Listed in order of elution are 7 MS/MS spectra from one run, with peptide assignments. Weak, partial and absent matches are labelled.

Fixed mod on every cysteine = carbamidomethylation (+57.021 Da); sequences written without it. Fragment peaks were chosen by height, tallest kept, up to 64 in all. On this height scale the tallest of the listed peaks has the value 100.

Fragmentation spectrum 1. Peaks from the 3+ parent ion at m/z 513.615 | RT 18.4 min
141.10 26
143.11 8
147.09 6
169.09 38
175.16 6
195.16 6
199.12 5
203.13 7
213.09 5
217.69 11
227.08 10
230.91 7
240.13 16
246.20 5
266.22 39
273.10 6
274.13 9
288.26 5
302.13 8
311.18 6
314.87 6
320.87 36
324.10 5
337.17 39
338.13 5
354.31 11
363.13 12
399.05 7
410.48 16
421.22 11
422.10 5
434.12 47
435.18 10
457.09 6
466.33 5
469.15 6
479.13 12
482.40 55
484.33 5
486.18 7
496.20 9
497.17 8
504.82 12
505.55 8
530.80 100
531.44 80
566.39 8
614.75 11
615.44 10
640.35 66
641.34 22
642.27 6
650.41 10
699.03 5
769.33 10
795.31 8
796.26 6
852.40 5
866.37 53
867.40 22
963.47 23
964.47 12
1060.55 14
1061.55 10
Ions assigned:
143.11 b2
147.09 y1
227.08 y2-NH3
240.13 b3
311.18 b4
320.87 y5^2
337.17 b8^2
354.31 y9^3
410.48 y11^3
434.12 y7^2 or y12^3
479.13 b6
482.40 y8^2
530.80 y9^2
566.39 y10^2
614.75 y11^2
640.35 y5
641.34 y5+i
650.41 y12^2
699.03 y13^2
769.33 y6
866.37 y7
867.40 y7+i
963.47 y8
964.47 y8+i
1060.55 y9
1061.55 y9+i
Potential peptides:
#1 AAPAPAPPPEPER(+14.02)PK | 0.65
#2 AAPAPAPPPEPE(+14.02)RPK | 0.20
Observed mass: 1537.823 Da

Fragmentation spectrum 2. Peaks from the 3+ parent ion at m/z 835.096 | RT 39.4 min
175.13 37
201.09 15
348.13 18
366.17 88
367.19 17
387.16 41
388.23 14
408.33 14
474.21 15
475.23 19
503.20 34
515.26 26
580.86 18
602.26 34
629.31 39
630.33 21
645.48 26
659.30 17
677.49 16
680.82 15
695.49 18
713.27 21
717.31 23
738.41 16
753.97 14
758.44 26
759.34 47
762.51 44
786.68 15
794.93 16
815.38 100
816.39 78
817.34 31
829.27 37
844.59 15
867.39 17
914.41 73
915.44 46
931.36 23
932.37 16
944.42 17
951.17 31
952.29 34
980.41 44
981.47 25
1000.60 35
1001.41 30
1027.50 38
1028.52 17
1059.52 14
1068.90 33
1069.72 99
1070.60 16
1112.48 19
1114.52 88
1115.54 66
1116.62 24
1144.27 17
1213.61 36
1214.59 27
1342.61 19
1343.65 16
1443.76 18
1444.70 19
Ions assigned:
175.13 y1
201.09 a2
348.13 b3-H2O
366.17 b3
367.19 b3+i
387.16 y3
388.23 y3+i
408.33 y6^2
475.23 a4
503.20 b4
515.26 y4
580.86 b10^2
602.26 b5
629.31 y5
630.33 y5+i
645.48 b11^2
713.27 y18^3 or y12-H2O^2
717.31 b6
738.41 b13^2 or b19^3
786.68 y13^2
794.93 b14^2
815.38 y6
844.59 b15^2
914.41 y7
915.44 y7+i
931.36 b8
932.37 b8+i
951.17 y16^2
1000.60 y17^2
1027.50 y8
1028.52 y8+i
1059.52 b9
1068.90 y18^2
1114.52 y9
1115.54 y9+i
1213.61 y10
1214.59 y10+i
1342.61 y11
1343.65 y11+i
1443.76 y12
1444.70 y12+i
Potential peptides:
#1 DLHHVDVDKTEVSLVWNKPDR as its M+1 isotope | 0.90
PTMs: none
Elemental formula: C110H172N32O35
Matched intensity: 65%
Backbone bonds with an ion: 16 of 20
Observed mass: 2502.266 Da (M+1 peak)
Order taken from the database: D1-H3, V7-D8, P19-D20

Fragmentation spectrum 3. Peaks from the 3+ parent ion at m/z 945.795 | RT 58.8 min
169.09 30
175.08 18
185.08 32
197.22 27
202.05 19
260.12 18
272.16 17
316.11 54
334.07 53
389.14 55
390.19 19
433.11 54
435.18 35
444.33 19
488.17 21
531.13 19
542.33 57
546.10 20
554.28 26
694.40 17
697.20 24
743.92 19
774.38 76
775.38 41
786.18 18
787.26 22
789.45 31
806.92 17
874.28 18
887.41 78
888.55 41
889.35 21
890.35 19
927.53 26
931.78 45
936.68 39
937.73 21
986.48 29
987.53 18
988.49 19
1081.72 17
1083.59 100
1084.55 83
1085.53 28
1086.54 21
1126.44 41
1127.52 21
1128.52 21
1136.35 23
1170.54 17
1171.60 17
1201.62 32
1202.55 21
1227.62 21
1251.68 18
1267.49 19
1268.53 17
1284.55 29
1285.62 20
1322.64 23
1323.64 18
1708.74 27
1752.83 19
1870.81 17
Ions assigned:
175.08 y1
185.08 b2-H2O
316.11 b3-H2O
334.07 b3
433.11 b4
444.33 y7^2
542.33 y9^2
546.10 b5
554.28 y4
774.38 y6
775.38 y6+i
806.92 y15^2
887.41 y7
888.55 y7+i
986.48 y8
987.53 y8+i
988.49 y18^2
1081.72 y19^2
1083.59 y9
1084.55 y9+i
1126.44 b9
1127.52 b9+i
1170.54 y10
1227.62 y11
1251.68 y22^2
1284.55 y12
1285.62 y12+i
1322.64 b11
1323.64 b11+i
1752.83 b16
Potential peptides:
#1 DSMVIQWHEPVNN(+0.98)GGSPVIGYHLER | 0.45
#2 DSMVIQWHEPVNNGGSPVIGYHLER as its M+1 isotope | 0.30
#3 DSMVIQWHEPVN(+0.98)NGGSPVIGYHLER | 0.10
Observed mass: 2834.363 Da

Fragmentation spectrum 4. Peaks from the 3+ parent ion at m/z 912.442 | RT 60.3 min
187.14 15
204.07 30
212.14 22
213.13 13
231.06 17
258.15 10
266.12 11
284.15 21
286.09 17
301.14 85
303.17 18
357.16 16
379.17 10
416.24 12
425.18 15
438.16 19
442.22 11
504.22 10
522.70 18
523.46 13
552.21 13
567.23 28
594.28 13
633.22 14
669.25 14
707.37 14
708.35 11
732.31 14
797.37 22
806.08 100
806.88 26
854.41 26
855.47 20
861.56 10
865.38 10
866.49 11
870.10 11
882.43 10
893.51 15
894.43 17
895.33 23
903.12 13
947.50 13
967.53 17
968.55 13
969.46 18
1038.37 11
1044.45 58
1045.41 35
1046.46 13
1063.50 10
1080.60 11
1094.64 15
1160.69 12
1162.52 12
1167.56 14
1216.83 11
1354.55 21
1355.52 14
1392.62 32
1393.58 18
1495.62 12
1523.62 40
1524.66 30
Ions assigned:
187.14 a2
504.22 y4
633.22 y5
732.31 y6
806.08 y14^2
861.56 y15-H2O^2
865.38 b8-NH3
882.43 b8
894.43 b16^2
947.50 y8
967.53 a9
1044.45 y9
1045.41 y9+i
Potential peptides:
#1 TLLGYGYNIEPPDQEPSQVENQSR as its M+1 isotope | 0.85
PTMs: none
Elemental formula: C118H180N32O43
Matched intensity: 26%
Backbone bonds with an ion: 7 of 23
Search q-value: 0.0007
Observed mass: 2734.304 Da (M+1 peak)
Order taken from the database: T1-N8, I9-E10, P11-E15, S17-Q18, N21-R24

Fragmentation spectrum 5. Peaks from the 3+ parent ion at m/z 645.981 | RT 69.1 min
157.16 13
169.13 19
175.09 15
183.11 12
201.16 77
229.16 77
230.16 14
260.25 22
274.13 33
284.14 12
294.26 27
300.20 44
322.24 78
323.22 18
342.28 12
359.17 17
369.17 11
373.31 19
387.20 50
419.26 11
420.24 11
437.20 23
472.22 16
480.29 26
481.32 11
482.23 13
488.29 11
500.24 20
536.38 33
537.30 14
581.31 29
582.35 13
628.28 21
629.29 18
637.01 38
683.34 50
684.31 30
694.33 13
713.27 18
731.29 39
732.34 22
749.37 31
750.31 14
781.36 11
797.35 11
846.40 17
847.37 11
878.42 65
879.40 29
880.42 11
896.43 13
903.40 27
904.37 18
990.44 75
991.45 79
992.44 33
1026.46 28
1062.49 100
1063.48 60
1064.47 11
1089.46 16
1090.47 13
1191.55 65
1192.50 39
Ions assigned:
157.16 y1-H2O
169.13 b2
175.09 y1
322.24 y2
342.28 y5^2
419.26 y3-H2O
420.24 y3-NH3
437.20 y3
500.24 b5-H2O
536.38 y4
537.30 y4+i
628.28 y11-H2O^2
683.34 y5
731.29 b8-H2O
732.34 b8-H2O+i
749.37 b8
750.31 b8+i
846.40 y6 or b9
903.40 y7
904.37 y7+i
990.44 y8
1089.46 y9 or b12
Potential peptides:
#1 APVYSGSSPVSGYFVDFR as its M+1 isotope | 0.99
PTMs: none
Elemental formula: C90H127N21O27
Matched intensity: 32%
Backbone bonds with an ion: 9 of 17
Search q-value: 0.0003
Observed mass: 1934.921 Da (M+1 peak)
Order taken from the database: A1-P2, V3-S8, P9-V10, G12-Y13

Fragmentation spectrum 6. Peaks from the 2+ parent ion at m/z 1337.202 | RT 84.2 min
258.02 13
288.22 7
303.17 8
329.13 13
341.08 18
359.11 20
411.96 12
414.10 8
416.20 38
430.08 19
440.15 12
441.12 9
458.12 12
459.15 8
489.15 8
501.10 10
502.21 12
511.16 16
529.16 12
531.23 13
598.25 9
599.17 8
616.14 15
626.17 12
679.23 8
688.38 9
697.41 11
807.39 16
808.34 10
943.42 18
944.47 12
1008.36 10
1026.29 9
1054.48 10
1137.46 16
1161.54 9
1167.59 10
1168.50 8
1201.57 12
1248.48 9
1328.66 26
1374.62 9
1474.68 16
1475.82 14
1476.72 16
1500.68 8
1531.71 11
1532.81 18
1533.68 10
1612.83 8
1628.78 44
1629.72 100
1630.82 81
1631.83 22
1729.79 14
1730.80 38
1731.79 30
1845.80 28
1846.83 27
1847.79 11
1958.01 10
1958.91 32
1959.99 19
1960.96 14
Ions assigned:
303.17 y2
329.13 b3
411.96 b4-H2O
416.20 y3
430.08 b4
501.10 a5
511.16 b5-H2O
529.16 b5
531.23 y4
598.25 b6-H2O
616.14 b6
807.39 y6
808.34 y6+i
943.42 b9
944.47 b9+i
1026.29 b10-H2O
1167.59 y9
1168.50 y9+i
1374.62 b14-H2O
1474.68 y12
1475.82 y12+i
1531.71 y13
1628.78 y14
1729.79 y15
1958.01 y17
Potential peptides:
#1 APCTVSVLDTPGPPINFVFEDIRK as its M+1 isotope | 0.75
#2 APCTVSVLDTPGPPIN(+0.98)FVFEDIRK | 0.15
Observed mass: 2672.389 Da (M+1 peak)

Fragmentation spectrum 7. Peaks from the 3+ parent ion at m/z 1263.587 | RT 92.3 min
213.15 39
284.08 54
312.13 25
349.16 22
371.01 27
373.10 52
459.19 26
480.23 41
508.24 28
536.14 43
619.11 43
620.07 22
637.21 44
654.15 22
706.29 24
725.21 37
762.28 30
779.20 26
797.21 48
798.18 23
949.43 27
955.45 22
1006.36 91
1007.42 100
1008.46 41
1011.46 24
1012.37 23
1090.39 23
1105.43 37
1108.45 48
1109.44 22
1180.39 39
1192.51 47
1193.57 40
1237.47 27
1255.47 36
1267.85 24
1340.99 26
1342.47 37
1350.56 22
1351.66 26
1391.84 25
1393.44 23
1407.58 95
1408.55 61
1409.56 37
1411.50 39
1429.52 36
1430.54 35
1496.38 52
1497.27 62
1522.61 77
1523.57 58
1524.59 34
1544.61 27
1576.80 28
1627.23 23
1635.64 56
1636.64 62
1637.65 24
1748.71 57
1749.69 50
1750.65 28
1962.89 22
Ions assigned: none made
Potential peptides: no confident match
Observed mass: 3787.739 Da

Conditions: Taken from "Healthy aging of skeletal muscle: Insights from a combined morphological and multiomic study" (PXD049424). In terms of species, the sample is from Homo sapiens. Cryosections lysed in SDS buffer with sonication, reduced (TCEP), alkylated (IAA), S-Trap trypsin digestion; nano-LC C18 120 min gradient, DIA acquisition on Orbitrap with iRT standards; MaxQuant library-based LFQ. Sample details: material: skeletal muscle biopsy; clinical group: healthy (no neuromuscular disorder); extract: whole tissue protein lysate, tryptic digest. Cleaved with trypsin. Instrument: Orbitrap Fusion Lumos, HCD. Expect fragment mass errors of up to 0.5 m/z.